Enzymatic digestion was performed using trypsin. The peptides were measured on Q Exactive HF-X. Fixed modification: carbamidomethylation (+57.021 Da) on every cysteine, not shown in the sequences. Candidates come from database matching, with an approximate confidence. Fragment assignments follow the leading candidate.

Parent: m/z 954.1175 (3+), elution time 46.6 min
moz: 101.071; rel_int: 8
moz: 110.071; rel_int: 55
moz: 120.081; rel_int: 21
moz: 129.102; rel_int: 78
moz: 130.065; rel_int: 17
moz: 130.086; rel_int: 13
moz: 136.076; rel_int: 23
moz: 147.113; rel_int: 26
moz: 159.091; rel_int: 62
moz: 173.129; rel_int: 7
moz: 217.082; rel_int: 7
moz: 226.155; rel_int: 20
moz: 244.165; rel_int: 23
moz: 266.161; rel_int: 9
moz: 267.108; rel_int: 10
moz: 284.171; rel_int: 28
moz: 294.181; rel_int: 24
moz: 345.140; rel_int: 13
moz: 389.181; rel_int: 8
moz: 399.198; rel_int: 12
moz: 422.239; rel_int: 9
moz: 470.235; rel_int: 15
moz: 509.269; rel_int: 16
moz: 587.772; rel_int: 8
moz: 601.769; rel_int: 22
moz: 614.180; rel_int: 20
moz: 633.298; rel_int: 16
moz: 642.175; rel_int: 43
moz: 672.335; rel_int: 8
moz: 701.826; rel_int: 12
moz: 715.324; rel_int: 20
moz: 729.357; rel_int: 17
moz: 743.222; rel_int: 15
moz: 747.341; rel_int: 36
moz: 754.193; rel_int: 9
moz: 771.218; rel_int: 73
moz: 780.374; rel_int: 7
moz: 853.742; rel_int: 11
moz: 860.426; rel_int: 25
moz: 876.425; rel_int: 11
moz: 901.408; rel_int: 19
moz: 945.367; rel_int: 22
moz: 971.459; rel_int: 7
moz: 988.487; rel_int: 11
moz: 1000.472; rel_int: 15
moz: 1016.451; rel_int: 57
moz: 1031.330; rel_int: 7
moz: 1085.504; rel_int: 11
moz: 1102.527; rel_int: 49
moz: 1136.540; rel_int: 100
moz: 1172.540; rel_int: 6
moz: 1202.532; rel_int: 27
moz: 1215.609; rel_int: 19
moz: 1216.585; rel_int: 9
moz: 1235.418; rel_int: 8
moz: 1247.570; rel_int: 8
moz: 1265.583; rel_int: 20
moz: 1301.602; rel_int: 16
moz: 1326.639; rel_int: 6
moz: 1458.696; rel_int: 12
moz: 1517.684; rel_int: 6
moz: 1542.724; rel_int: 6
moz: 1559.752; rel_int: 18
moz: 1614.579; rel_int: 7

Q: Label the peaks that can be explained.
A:
| m/z | ion |
|---|---|
| 147.11 | y1 |
| 284.17 | y2 |
| 399.20 | y3 |
| 470.24 | y4 |
| 633.30 | y5 |
| 747.34 | y6 |
| 860.43 | y7 |
| 988.49 | y8 |
| 1102.53 | y9 |
| 1215.61 | y10 |
| 672.34 | y11(2+) |
| 1458.70 | y12 |
| 1559.75 | y13 |
| 780.37 | y13(2+) |
| 853.74 | y22(3+) |
| 1016.45 | b10 |
| 1202.53 | b11 |
| 601.77 | b11(2+) |
| 1301.60 | b12 |
| 701.83 | b13(2+) |
| 1517.68 | b14 |
| 129.10 | y1-H2O |
| 130.09 | y1-NH3 |
| 266.16 | y2-H2O |
| 971.46 | y8-NH3 |
| 1085.50 | y9-NH3 |
| 1326.64 | y11-NH3 |
| 1542.72 | y13-NH3 |
| 509.27 | b5-H2O |
| 217.08 | SE internal |
| 226.16 | PK internal |
| 345.14 | TDQ internal |
| 101.07 | immonium Q |
| 110.07 | immonium H |
| 136.08 | immonium Y |
| 159.09 | immonium W |

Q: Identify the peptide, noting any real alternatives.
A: VSDPKSSEADWVTDQLNQINYADHK (0.99)